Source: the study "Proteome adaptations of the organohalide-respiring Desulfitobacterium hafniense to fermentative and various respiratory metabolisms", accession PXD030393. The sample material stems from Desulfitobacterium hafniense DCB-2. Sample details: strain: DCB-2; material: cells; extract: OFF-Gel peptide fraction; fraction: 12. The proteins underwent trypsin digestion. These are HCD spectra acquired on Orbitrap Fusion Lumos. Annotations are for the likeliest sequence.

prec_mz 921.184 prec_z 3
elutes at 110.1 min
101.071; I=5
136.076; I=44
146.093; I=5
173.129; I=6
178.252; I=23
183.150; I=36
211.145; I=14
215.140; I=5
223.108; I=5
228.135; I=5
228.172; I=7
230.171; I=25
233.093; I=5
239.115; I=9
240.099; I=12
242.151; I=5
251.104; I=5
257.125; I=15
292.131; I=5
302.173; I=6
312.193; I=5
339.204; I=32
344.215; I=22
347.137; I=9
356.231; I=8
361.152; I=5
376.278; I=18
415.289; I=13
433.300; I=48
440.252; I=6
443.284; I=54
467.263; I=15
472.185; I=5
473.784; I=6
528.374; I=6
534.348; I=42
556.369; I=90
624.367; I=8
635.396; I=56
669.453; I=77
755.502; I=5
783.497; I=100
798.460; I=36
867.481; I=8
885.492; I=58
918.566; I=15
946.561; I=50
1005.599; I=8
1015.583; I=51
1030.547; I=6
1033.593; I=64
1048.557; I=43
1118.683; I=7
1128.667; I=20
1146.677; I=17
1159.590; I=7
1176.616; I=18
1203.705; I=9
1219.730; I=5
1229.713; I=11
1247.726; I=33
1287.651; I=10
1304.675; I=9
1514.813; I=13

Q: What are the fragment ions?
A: 376.278 -> y1, 433.300 -> y2, 534.348 -> y3, 635.396 -> y4, 798.460 -> y5, 885.492 -> y6, 1048.557 -> y7, 1176.616 -> y8, 1304.675 -> y9, 1514.813 -> y11, 344.215 -> b1, 443.284 -> b2, 556.369 -> b3, 669.453 -> b4, 783.497 -> b5, 946.561 -> b6, 1033.593 -> b7, 1146.677 -> b8, 1247.726 -> b9, 867.481 -> y6-H2O, 1030.547 -> y7-H2O, 1159.590 -> y8-NH3, 1287.651 -> y9-NH3, 1015.583 -> b7-H2O, 1128.667 -> b8-H2O, 1229.713 -> b9-H2O, 415.289 -> a2, 528.374 -> a3, 755.502 -> a5, 918.566 -> a6, 1005.599 -> a7, 1118.683 -> a8, 1219.730 -> a9, 183.150 -> internal PI-CO, 211.145 -> internal PI, 215.140 -> internal IT, 223.108 -> internal YS-CO, 228.135 -> internal LN, 233.093 -> internal YS-H2O, 242.151 -> internal IQ, 251.104 -> internal YS, 257.125 -> internal QQ, 292.131 -> internal QY, 302.173 -> internal SIT, 312.193 -> internal ITP, 339.204 -> internal PIQ, 440.252 -> internal TPIQ, 467.263 -> internal PIQQ, 101.071 -> imm. Q, 136.076 -> imm. Y, 230.171 -> intact tag

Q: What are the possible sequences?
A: [TMT6plex]-NVLLNYSITPIQQYSYTTGK[TMT6plex]
Match confidence: firm, 99%
Also possible: none

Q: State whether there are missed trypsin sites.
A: None.